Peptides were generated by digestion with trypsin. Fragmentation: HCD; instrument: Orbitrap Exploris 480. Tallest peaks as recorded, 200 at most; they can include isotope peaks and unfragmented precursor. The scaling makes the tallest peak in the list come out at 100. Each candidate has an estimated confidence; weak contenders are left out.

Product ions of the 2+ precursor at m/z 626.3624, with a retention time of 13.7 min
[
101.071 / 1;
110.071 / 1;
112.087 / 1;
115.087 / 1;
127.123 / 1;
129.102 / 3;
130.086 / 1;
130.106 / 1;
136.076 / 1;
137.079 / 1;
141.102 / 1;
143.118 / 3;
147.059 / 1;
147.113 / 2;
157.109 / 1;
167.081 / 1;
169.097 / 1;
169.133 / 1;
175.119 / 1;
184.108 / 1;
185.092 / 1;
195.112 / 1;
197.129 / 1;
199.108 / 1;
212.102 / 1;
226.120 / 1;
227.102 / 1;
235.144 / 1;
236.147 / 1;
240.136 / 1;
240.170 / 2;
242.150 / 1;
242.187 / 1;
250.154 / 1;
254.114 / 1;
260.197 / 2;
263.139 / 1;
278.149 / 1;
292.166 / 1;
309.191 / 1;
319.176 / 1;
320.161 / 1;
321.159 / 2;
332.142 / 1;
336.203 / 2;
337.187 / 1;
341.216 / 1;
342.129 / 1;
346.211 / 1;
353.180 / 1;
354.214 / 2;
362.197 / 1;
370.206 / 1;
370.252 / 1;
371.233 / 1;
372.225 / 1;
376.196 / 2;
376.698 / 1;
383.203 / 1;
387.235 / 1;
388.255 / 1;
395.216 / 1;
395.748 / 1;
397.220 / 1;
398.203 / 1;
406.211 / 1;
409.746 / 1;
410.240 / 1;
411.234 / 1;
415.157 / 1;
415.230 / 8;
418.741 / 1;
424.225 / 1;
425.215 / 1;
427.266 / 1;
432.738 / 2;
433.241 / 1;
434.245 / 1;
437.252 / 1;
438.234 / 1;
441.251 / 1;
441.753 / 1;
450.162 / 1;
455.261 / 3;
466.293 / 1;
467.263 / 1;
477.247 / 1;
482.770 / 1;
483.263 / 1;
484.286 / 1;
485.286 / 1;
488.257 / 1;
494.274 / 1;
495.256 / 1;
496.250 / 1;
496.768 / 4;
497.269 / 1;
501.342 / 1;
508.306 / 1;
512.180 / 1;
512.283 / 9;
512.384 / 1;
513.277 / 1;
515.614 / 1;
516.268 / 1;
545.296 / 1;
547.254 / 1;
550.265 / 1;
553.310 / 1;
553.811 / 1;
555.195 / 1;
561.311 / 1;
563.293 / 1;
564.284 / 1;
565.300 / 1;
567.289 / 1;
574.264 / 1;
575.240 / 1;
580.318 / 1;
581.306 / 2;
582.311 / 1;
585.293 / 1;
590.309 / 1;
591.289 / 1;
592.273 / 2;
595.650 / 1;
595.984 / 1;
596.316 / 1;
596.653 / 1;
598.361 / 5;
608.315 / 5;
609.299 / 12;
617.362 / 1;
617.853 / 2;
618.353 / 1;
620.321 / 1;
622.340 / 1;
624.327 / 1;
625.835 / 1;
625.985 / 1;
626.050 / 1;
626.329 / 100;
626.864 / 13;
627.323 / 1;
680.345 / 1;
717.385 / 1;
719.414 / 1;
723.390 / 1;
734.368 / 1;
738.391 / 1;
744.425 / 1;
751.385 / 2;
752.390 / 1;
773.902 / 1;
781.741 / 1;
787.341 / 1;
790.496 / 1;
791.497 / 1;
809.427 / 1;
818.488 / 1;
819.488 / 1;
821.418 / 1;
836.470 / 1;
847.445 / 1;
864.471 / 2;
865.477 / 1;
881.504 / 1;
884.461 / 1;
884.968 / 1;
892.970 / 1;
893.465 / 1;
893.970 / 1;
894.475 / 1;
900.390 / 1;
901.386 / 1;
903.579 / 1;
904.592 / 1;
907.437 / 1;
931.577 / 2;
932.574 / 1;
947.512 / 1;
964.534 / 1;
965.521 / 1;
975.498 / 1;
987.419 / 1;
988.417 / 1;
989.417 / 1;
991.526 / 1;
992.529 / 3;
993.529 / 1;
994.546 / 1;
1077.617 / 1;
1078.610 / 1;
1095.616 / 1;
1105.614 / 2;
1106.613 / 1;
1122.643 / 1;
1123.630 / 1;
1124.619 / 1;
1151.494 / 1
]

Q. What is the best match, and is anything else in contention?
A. RTHLNELQLK
Estimated confidence: very high, 99%

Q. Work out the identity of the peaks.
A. imm Q at 101.07, imm H at 110.07, imm R-NH3 at 112.09, y1-H2O at 129.10, y1-NH3 at 130.09, y1-H2O isotope at 130.11, y1 at 147.11, y2-H2O at 242.19, y2 at 260.20, y3-NH3 at 371.23, b6(2+) at 376.20, b6(2+) isotope at 376.70, y3 at 388.26, b3 at 395.22, b7-NH3(2+) at 424.23, b7(2+) at 432.74, b7(2+) isotope at 433.24, b8-NH3(2+) at 488.26, b8(2+) at 496.77, b8(2+) isotope at 497.27, y4 at 501.34, b9(2+) at 553.31, b9(2+) isotope at 553.81, parent-H2O(2+) at 617.36, parent-NH3(2+) at 617.85, parent-NH3(2+) isotope at 618.35, b5 at 622.34, a6 at 723.39, y6 at 744.43, b6 at 751.39, b6 isotope at 752.39, a7 at 836.47, b7-NH3 at 847.45, b7 at 864.47, b7 isotope at 865.48, a8 at 964.53, b8-NH3 at 975.50, b8 at 992.53, b8 isotope at 993.53, a9 at 1077.62, y9 at 1095.62, b9 at 1105.61, b9 isotope at 1106.61

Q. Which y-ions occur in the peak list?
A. y1, y2, y3, y4, y6 and y9.

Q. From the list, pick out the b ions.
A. b3, b5, b6, b7, b8 and b9.